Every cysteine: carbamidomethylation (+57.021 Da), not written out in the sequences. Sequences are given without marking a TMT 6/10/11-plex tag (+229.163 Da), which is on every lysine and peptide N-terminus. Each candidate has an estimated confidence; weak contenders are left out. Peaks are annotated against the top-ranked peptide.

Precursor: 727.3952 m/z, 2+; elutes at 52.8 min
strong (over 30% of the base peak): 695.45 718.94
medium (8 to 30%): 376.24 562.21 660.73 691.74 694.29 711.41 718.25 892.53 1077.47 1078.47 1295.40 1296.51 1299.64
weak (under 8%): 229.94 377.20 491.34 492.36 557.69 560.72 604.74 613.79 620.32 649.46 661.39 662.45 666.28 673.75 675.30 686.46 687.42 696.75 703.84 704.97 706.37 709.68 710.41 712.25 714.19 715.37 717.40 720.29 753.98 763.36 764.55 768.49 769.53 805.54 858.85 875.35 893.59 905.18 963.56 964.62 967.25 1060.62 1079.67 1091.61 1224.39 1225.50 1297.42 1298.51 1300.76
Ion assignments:
p-H2O++: 718.25
y1+: 376.24
y5+ or b6+: 892.53
b7+: 1078.47
y7+: 1077.47
b3+ or y2+: 562.21
b5+: 805.54
y3+: 649.46
y4+: 763.36
b2+: 491.34
y6+: 963.56
y4+ M+1: 764.55
y6+ M+1: 964.62
Match: FNAENSWK (99%)
Formula: C61[13C]8H102N14[15N]2O18
Monoisotopic mass: 1452.7767 Da
Error: -0.6 ppm
Cleavages seen: 5 of 7
Protein match: Aldehyde oxidase 1 (Aox1, O54754)
Taxon: Mus musculus
Residues the ladder does not order: A3-E4, S6-W7

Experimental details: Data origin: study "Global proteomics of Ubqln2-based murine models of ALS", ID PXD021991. Species in the dataset: Homo sapiens and Mus musculus. Recorded for this sample: material: hippocampus; tmt channels: Ubqln2 knockout and wild type littermates mixed; method: TMT10-plex SPS-MS3, Orbitrap Fusion; fraction: 1. Digestion: trypsin. Fragmented by CID. Expect fragment mass errors of up to 0.5 m/z.